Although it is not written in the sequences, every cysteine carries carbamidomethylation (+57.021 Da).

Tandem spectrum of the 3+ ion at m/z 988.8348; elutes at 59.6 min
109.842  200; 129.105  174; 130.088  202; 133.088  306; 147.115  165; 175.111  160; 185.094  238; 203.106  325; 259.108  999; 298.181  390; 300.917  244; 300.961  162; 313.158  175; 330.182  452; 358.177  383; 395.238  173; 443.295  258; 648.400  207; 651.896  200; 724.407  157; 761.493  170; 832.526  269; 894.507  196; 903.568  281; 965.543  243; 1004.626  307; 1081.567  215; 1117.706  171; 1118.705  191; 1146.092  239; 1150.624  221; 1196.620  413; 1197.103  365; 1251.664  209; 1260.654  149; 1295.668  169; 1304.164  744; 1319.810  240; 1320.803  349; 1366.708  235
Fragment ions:
- y1, 147.12
- y3, 395.24
- y5^2+, 298.18
- y6, 724.41
- y8, 894.51
- y9, 965.54
- y12, 1150.62
- y13, 1251.66
- y14, 1366.71
- y20^2+, 1081.57
- y21^2+, 1146.09
- y22^2+, 1196.62
- y23^2+, 1260.65
- y24^2+, 1304.16
- b3, 259.11
- b4, 358.18
- y1-H2O, 129.11
- y1-NH3, 130.09
- a4, 330.18
Potential peptides:
  SGNVSQTELYDYLKDTGGAAAVESLTFK - 0.90
Mods: none | Explained intensity: 54% | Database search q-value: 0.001 | Protein: peptidylprolyl isomerase (BTBSAS_90081, A0A1D2KYS8) | Precursor neutral mass: 2963.483 Da

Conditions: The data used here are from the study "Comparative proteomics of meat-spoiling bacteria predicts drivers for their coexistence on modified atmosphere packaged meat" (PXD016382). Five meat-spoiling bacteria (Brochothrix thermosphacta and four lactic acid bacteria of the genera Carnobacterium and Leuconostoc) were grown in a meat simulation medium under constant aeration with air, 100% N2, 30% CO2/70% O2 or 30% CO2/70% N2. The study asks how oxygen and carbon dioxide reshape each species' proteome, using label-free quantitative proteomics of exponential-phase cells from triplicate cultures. Experimental condition: material: bacterial cells; medium: meat simulation medium; time: exponential growth phase. Enzyme: trypsin. The measurements used Q Exactive HF-X as the mass spectrometer and HCD for fragmentation.